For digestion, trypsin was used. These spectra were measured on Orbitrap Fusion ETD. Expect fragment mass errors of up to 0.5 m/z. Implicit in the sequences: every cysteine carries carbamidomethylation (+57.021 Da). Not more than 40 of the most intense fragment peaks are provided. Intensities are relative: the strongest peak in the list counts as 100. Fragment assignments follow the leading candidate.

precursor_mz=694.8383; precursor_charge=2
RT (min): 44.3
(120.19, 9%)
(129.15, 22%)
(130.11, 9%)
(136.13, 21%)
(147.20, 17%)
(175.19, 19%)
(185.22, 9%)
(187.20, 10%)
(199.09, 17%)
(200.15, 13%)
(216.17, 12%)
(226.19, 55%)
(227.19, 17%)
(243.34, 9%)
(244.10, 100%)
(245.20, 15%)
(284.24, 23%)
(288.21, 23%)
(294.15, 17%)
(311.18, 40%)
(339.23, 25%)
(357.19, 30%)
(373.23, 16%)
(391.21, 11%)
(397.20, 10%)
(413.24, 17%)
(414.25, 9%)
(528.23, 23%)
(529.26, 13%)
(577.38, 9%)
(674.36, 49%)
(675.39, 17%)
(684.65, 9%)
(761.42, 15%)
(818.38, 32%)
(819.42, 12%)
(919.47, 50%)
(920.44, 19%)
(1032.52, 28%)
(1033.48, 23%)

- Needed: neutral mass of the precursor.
  In daltons, 1387.662, from (m/z − 1.00728) × 2.

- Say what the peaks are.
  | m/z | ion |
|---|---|
| 147.20 | y1 |
| 391.21 | y3 |
| 577.38 | y4 |
| 674.36 | y5 |
| 761.42 | y6 |
| 818.38 | y7 |
| 919.47 | y8 |
| 1032.52 | y9 |
| 244.10 | b2 |
| 357.19 | b3 |
| 129.15 | y1-18 |
| 373.23 | y3-18 |
| 226.19 | b2-18 |
| 339.23 | b3-18 |
| 216.17 | a2 |
| 675.39 | y5+i |
| 819.42 | y7+i |
| 920.44 | y8+i |
| 1033.48 | y9+i |

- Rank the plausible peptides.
  1) ENILTGSPWEDK - 99%

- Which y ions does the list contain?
  y1, y3, y4, y5, y6, y7, y8 and y9.

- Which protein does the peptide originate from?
  Enamine deaminase RidA, house cleaning of reactive enamine intermediates, YjgF/YER057c/UK114 family (SAMN02927916_1555, A0ABY0LJF6, Flavobacterium anhuiense), residues 4 to 15 (shared; other genes: 2).

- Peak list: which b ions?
  b2 and b3.